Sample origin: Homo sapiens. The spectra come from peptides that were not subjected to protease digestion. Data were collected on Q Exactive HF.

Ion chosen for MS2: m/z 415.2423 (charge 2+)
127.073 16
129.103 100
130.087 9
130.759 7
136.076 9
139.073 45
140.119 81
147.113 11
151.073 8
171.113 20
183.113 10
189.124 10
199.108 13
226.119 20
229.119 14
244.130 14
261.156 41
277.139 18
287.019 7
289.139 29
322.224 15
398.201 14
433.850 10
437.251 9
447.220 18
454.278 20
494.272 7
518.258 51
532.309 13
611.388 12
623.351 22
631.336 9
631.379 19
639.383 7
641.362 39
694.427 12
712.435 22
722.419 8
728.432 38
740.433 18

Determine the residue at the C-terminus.
Alanine, A.

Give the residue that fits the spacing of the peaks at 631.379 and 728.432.
Difference 97.053, in line with proline (P) (residue mass 97.053).

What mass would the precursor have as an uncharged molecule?
The m/z less the proton mass (1.00728), all multiplied by 2, is 828.470 Da.

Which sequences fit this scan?
TPVKGGTVA
Est. probability: 99%

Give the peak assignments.
171.113 a2+, 189.124 y2+, 199.108 b2+, 532.309 y6+, 623.351 b7-H2O+, 631.379 y7+, 641.362 b7+, 712.435 a8+, 722.419 b8-H2O+, 728.432 y8+, 740.433 b8+

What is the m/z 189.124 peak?
At m/z 189.124: y2+, corresponding to the last 2 residues (VA), charge 1+.

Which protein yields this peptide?
SWI/SNF complex subunit SMARCC1 (SMARCC1, Q92922), residues 398 to 406.

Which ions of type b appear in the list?
b2, b7 and b8.

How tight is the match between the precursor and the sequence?
The m/z calculates to 415.2425, so the error is -0.6 ppm.